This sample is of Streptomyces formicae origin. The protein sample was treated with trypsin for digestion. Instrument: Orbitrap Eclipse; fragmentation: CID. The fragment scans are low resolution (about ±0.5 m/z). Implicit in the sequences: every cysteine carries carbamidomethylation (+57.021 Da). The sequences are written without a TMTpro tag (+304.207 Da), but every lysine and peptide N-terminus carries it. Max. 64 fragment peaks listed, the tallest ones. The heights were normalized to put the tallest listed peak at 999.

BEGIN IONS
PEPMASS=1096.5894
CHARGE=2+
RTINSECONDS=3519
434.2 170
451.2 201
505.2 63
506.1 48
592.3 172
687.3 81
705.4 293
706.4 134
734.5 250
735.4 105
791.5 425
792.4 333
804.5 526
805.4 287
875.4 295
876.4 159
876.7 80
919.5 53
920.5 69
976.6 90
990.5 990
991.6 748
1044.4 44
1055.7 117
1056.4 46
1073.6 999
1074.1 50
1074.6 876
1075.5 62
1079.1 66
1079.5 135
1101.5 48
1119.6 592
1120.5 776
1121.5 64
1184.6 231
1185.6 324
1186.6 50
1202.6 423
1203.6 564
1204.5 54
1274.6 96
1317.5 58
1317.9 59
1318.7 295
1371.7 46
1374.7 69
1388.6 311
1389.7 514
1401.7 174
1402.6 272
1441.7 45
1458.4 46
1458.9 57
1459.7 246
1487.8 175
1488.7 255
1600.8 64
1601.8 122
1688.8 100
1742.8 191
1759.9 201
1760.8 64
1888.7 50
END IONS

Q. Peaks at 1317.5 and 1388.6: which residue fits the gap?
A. That is a gap of 71.1, so it matches alanine (A) (residue mass 71.0).

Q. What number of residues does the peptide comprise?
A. Number of residues: 16.

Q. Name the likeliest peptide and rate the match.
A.
1) EASLVADEPGQGPGEK: firm

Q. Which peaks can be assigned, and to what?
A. b1 (434.2), y1 (451.2), b2 (505.2), b3 (592.3), b4-H2O (687.3), b4 (705.4), b4 M+1 (706.4), y4 (734.5), y4 M+1 (735.4), y5 (791.5), b5 (804.5), b5 M+1 (805.4), b6 (875.4), b6 M+1 (876.4), y6 (919.5), y7 (976.6), b7 (990.5), b7 M+1 (991.6), y8-NH3 (1056.4), y8 (1073.6), b8-H2O (1101.5), b8 (1119.6), y9-H2O (1184.6), y9-NH3 (1185.6), y9-NH3 M+1 (1186.6), y9 (1202.6), y10 (1317.5), y11-NH3 (1371.7), y11 (1388.6), b11 (1401.7), b12-NH3 (1441.7), b12 (1458.9), y12 (1487.8), y13 (1600.8)

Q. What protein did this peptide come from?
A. RecA/RadA recombinase (KY5_1398, A0A291Q4J4), residues 106 to 121.

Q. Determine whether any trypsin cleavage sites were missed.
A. Zero.

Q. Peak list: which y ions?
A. y1, y4, y5, y6, y7, y8, y9, y10, y11, y12 and y13.

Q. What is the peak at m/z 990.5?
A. The signal at m/z 990.5 corresponds to b7, namely the first 7 residues (EASLVAD), charge 1+.